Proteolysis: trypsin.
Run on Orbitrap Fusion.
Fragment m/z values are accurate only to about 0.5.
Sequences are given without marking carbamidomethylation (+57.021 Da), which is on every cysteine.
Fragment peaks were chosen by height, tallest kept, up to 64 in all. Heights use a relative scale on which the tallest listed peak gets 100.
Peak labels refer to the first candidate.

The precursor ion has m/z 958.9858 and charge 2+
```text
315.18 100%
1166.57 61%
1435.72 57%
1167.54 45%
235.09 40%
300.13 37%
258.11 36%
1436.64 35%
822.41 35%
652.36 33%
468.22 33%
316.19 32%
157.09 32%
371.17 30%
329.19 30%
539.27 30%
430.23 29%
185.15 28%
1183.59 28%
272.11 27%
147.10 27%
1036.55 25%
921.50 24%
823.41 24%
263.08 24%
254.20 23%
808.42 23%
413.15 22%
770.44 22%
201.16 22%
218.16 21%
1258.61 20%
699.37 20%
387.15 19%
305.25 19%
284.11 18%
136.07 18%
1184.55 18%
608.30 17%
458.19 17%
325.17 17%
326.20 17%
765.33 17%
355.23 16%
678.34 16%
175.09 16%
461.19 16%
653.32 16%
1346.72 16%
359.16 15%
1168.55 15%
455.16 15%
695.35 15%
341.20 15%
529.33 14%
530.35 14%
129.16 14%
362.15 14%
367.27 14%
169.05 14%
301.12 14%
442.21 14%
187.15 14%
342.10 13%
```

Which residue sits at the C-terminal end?
Lysine [K].

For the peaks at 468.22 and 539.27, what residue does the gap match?
Measured gap 71.05 versus residue mass 71.04: a match to alanine (A).

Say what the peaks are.
129.16 = y1-H2O, 136.07 = immonium Y, 147.10 = y1, 157.09 = a2, 185.15 = b2, 201.16 = y2-NH3, 218.16 = y2, 272.11 = a3, 300.13 = b3, 305.25 = y3, 371.17 = b4, 442.21 = b5, 461.19 = y9^2+, 468.22 = y4, 539.27 = y5, 652.36 = y6, 653.32 = y6 isotope, 822.41 = y8, 921.50 = y9, 1036.55 = y10, 1166.57 = y11-NH3, 1167.54 = y11-NH3 isotope, 1183.59 = y11, 1184.55 = y11 isotope, 1346.72 = y12

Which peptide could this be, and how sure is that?
ALDAAEYFDVGILAYSAK
Confidence: 0.99

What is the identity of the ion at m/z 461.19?
The peak at m/z 461.19 is assigned to y9^2+, which represents the last 9 residues (VGILAYSAK), charge 2+.